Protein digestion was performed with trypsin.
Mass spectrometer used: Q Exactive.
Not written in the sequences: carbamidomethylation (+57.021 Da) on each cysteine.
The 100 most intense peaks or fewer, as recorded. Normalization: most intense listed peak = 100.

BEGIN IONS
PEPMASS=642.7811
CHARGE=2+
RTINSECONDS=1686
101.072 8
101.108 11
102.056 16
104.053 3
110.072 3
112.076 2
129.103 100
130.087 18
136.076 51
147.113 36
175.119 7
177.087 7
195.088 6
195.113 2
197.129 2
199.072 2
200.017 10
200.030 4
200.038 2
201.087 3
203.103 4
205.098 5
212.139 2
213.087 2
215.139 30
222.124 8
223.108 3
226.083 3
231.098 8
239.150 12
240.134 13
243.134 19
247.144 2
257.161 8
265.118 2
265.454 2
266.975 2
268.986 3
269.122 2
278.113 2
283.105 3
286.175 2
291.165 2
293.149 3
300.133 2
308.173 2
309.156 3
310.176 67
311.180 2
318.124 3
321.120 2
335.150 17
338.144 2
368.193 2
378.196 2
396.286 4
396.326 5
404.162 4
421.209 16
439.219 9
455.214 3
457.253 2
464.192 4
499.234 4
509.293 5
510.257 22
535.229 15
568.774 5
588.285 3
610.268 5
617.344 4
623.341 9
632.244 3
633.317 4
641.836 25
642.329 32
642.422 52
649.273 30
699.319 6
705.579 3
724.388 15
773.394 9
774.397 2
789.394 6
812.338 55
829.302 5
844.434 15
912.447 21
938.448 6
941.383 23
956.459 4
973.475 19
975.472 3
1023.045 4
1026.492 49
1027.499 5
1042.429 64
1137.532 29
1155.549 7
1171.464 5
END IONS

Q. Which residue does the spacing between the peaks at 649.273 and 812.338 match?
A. The residue mass of tyrosine (Y) is 163.063, which matches the gap of 163.065.

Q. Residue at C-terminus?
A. Arginine (R).

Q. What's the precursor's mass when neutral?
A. First m/z − 1.00728, then × 2: 1283.548 Da.

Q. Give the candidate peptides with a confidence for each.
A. LETEYNAECR (prob. 0.99)

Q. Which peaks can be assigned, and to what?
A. [(102.056, "imm E"), (136.076, "imm Y"), (175.119, "y1"), (215.139, "a2"), (243.134, "b2"), (318.124, "y2-NH3"), (335.150, "y2"), (455.214, "b4-H2O"), (464.192, "y3"), (535.229, "y4"), (632.244, "y5-NH3"), (649.273, "y5"), (812.338, "y6"), (941.383, "y7"), (1042.429, "y8"), (1171.464, "y9")]
Probable co-eluting peptide: KQNGMTLAEYK (2+), giving y1 147.113, b2 257.161, y2 310.176, y3 439.219, y4 510.257, y5 623.341, y6 724.388, b7 773.394, b8 844.434, y8 912.447, b9 973.475, y9 1026.492